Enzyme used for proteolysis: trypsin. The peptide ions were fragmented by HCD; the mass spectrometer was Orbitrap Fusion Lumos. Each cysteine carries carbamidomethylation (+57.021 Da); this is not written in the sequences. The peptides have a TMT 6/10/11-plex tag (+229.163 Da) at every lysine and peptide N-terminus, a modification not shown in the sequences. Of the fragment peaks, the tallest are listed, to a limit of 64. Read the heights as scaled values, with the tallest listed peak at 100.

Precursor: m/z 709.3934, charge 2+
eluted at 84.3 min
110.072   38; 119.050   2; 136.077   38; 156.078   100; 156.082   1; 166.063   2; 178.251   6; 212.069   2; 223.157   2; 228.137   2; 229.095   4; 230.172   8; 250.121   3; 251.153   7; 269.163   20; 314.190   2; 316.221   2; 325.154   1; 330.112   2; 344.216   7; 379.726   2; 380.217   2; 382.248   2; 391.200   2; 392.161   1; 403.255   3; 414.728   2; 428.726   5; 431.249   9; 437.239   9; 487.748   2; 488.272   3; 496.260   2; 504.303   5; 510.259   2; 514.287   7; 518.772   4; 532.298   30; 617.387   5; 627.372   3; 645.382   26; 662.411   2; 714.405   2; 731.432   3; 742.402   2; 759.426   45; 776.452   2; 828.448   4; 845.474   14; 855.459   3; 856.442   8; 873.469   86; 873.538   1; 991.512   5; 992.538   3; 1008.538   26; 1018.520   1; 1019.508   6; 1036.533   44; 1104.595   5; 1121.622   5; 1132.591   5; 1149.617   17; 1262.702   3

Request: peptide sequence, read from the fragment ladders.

Precursor neutral mass is 1416.772 Da (m/z 709.3934, charge state 2+).

y ladder, read from the C-terminal end, beginning with water plus a proton (19.018):
y1 156.078: +137.060 = H
y2 269.163: +113.085 = L/I
y3 382.248: +113.085 = L/I
Interval from the last y ion to the full peptide (MH+): 1035.53 = an unresolved gap

b ions, from the N-terminus, starting at a proton (1.007):
b1 344.216: +343.209 = N with the terminal +229.16
b2 431.249: +87.033 = S
b3 532.298: +101.049 = T
b4 645.382: +113.084 = L/I
b5 759.426: +114.044 = N
b6 873.469: +114.043 = N
b7 1036.533: +163.064 = Y
b8 1149.617: +113.084 = L/I
b9 1262.702: +113.085 = L/I
Delta mass, final b ion to full peptide (MH+ minus water): 137.07 = H

The peptide that matches is NSTLNNYLLH, with a calculated mass of 1416.756 Da. The mass differences alone cannot distinguish L from I.

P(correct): 0.99
Fragment ions: y1 (156.078), y2 (269.163), y3 (382.248), b1 (344.216), b2 (431.249), b3 (532.298), b4 (645.382), b5 (759.426), b6 (873.469), b7 (1036.533), b8 (1149.617), b9 (1262.702), y2-H2O (251.153), b3-H2O (514.287), b4-H2O (627.372), b5-NH3 (742.402), b6-H2O (855.459), b6-NH3 (856.442), b7-H2O (1018.520), b7-NH3 (1019.508), b8-NH3 (1132.591), a1 (316.221), a2 (403.255), a3 (504.303), a4 (617.387), a5 (731.432), a6 (845.474), a7 (1008.538), a8 (1121.622), internal-LN (228.137), internal-NN (229.095), internal-NYL (391.200), internal-NNY (392.161), immonium H (110.072), immonium Y (136.077), intact tag (230.172)